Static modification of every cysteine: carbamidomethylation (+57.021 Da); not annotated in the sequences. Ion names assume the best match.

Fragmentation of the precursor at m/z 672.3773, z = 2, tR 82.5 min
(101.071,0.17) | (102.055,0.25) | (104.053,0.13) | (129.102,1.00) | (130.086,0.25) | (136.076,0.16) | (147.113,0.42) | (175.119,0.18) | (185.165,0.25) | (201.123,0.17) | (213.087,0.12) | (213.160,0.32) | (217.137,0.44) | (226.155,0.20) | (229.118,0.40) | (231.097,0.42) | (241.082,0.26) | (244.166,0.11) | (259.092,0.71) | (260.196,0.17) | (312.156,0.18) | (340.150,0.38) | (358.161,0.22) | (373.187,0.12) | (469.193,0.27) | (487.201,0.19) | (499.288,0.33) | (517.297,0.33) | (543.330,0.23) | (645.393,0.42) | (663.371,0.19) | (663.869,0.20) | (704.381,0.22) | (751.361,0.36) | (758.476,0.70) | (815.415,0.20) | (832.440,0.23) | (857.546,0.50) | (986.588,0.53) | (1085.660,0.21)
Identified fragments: {"147.113": "y1 +K", "260.196": "y2 +I", "517.297": "y4 +EQ", "645.393": "y5 +K", "758.476": "y6 +L", "857.546": "y7 +V", "986.588": "y8 +E", "1085.660": "y9 +V", "543.330": "y9^2", "259.092": "b2 +EE", "358.161": "b3 +V", "487.201": "b4 +E", "129.102": "y1-18", "130.086": "y1-17", "499.288": "y4-18", "241.082": "b2-18", "340.150": "b3-18", "469.193": "b4-18", "102.055": "a1", "231.097": "a2", "663.371": "prec-18^2", "185.165": "internal VL-28", "201.123": "internal EV-28", "213.160": "internal VL", "229.118": "internal EV", "101.071": "Imm-Q", "663.869": "prec-18^2+i"}
Ranking: {"EEVEVLKEQIK": "confident"}
Elemental formula: C59H102N14O21
Error: +4.2 ppm
Cleavages seen: 8 of 10
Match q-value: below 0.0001
Precursor neutral mass: 1342.740 Da

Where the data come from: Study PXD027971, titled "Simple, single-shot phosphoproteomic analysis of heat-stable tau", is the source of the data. Species in the dataset: Macaca mulatta and Rattus norvegicus. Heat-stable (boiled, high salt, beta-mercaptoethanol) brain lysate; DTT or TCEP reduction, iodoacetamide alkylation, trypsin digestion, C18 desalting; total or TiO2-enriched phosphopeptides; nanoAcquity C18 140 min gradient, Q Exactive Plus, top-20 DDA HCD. Proteins were proteolysed with trypsin.